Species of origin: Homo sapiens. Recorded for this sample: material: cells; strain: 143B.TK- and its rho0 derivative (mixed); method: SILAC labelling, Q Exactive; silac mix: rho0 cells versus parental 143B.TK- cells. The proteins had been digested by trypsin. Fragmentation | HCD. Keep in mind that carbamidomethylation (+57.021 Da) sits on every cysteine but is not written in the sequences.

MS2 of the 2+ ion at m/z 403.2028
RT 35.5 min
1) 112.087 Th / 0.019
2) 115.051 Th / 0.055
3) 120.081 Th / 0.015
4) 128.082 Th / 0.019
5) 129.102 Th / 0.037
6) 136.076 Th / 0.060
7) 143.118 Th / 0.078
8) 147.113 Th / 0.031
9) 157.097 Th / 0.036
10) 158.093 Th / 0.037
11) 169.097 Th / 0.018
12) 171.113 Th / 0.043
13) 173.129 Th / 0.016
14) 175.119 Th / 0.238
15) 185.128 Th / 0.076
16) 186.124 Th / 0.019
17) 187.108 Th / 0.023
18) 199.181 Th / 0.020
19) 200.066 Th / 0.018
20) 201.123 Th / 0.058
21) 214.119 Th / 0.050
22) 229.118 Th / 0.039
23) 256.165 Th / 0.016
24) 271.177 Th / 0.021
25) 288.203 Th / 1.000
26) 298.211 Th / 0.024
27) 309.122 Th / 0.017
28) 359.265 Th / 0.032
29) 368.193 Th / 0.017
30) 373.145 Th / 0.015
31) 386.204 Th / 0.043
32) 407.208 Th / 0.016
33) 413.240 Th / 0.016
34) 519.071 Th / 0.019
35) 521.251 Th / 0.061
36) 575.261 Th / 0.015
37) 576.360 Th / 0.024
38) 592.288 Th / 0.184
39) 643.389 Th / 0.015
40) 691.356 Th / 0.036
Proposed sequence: (+43.01)-AVANTMR
Reliability: 0.99
Mods: carbamylation on the N-terminus | Precursor error: -0.2 ppm | Backbone bonds with an ion: 5 of 6 | Protein's organism: Homo sapiens | Stretches of unproven order: T5-M6
Ions assigned:
* 175.119 = y1
* 407.208 = y3
* 521.251 = y4
* 592.288 = y5
* 691.356 = y6
* 115.051 = b1
* 214.119 = b2
* 158.093 = y1-NH3
* 575.261 = y5-NH3
* 186.124 = a2
* 386.204 = int(VANT)
* 112.087 = Imm-R-NH3